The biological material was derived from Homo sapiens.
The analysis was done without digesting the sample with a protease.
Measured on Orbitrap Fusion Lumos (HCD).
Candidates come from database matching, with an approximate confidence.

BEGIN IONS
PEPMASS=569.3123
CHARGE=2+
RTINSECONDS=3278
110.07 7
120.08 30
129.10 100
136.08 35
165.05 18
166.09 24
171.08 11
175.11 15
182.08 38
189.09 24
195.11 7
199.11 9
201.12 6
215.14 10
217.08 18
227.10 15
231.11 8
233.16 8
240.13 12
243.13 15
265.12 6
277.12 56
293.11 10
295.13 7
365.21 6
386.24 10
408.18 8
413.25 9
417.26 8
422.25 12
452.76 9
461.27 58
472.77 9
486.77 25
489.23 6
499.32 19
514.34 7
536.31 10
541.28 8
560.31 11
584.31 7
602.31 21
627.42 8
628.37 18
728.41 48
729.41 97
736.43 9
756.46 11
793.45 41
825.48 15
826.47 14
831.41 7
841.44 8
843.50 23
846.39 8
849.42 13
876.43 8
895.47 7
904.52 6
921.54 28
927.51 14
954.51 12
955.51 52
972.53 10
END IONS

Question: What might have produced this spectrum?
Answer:
- SEKGSLKIEF, 0.99

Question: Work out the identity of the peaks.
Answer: 166.09 [y1+ +F] | 295.13 [y2+ +E] | 536.31 [y4+ +KI] | 736.43 [y6+ +SL] | 793.45 [y7+ +G] | 921.54 [y8+ +K] | 461.27 [y8++] | 217.08 [b2+ +SE] | 489.23 [b5+ +KGS] | 602.31 [b6+ +L] | 843.50 [b8+ +KI] | 422.25 [b8++] | 972.53 [b9+ +E] | 486.77 [b9++] | 277.12 [y2-H2O+] | 904.52 [y8-NH3+] | 452.76 [y8-NH3++] | 584.31 [b6-H2O+] | 825.48 [b8-H2O+] | 826.47 [b8-NH3+] | 413.25 [b8-H2O++] | 955.51 [b9-NH3+] | 189.09 [a2+] | 560.31 [prec-H2O++] | 201.12 [internal-SL] | 215.14 [internal-IE-CO] | 243.13 [internal-IE] | 386.24 [internal-KGSL] | 120.08 [F immonium]
Probably co-isolated: FIRPVDPEY (2+, m/z 568.29): 182.08 [y1+] | 408.18 [y3+] | 417.26 [b3+] | 728.41 [b6+] | 954.51 [b8+]